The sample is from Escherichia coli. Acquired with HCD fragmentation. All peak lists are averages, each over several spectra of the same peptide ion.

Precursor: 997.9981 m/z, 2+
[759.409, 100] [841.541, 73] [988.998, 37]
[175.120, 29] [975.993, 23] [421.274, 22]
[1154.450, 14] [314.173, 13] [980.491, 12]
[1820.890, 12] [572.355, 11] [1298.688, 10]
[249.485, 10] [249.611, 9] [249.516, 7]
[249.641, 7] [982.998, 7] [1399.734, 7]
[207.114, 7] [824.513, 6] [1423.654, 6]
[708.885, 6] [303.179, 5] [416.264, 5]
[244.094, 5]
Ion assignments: y1+ (175.120); a2+ (207.114); int(QD) (244.094); y2+ (303.179); y3+ (416.264); y5+ (572.355); y14++ (708.885); y15++ (759.409); y7-NH3+ (824.513); y7+ (841.541); prec-H2O++ (988.998); y13-NH3+ (1298.688); y14-NH3+ (1399.734); b14+ (1423.654); b18+ (1820.890)
Proposed sequence: SFQDTTGSGTGDLRGVIQR
Est. probability: 0.90
Lower-ranked matches: none found
PTMs: none
Calculated mass: 1993.9817 Da
Share of listed intensity explained: 72%
Residues the ladder does not order: S1-D4, T6-D12, L13-R14, G15-V16